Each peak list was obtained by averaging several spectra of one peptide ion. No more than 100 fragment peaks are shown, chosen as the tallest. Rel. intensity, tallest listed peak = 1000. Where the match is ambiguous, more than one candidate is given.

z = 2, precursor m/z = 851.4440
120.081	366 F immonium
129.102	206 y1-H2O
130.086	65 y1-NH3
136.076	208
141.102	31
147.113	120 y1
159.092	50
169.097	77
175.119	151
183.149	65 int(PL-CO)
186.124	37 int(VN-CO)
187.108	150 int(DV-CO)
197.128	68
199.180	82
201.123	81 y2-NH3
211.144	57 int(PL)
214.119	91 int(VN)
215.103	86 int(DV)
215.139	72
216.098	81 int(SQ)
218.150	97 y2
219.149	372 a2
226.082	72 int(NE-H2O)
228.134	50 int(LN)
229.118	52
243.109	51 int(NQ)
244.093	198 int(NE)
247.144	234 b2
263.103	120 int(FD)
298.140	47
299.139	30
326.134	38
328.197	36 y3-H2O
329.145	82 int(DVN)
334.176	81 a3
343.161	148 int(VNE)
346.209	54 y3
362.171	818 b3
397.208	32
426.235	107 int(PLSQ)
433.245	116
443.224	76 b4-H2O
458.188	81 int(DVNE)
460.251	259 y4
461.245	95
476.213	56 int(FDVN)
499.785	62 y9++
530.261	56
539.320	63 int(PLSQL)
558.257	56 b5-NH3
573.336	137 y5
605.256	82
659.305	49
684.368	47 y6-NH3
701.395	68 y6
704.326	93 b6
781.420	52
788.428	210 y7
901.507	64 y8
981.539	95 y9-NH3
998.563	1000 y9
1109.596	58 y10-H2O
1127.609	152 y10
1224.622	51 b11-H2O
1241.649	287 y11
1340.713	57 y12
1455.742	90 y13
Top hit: VFDVNEPLSQLNQAK
Posterior probability: 70%
Close rivals: VFDVNEPLSQINQAK (prob. 30%)

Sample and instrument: Species: Escherichia coli. Precursors were fragmented using HCD.